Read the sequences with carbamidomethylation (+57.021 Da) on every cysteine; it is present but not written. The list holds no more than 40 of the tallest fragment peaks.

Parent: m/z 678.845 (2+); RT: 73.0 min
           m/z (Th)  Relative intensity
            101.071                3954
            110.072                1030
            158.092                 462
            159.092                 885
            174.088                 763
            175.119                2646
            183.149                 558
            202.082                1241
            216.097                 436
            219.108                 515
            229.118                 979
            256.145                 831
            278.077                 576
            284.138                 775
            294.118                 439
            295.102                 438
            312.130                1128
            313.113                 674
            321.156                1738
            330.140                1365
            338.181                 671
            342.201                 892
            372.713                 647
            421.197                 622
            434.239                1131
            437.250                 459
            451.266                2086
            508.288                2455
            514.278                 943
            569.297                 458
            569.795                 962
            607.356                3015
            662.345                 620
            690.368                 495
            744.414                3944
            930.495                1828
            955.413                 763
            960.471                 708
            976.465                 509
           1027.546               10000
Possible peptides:
  NSQPWHVAVYR, 99%
Elemental formula: C62H89N19O16; Calculated mass: 1355.6735 Da; Share of listed intensity explained: 80%; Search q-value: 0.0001
Matched peaks:
175.119,y1 +R
338.181,y2 +Y
437.250,y3 +V
508.288,y4 +A
607.356,y5 +V
744.414,y6 +H
372.713,y6²⁺
930.495,y7 +W
1027.546,y8 +P
514.278,y8²⁺
202.082,b2 +NS
330.140,b3 +Q
158.092,y1-NH3
321.156,y2-NH3
569.795,y9-NH3²⁺
312.130,b3-H2O
313.113,b3-NH3
174.088,a2
216.097,internal SQ
256.145,internal PW-CO
284.138,internal PW
421.197,internal PWH
690.368,internal PWHVAV
101.071,immonium Q
110.072,immonium H
159.092,immonium W

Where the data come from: Digestion: trypsin. Measurements were performed with Q Exactive Plus as the instrument.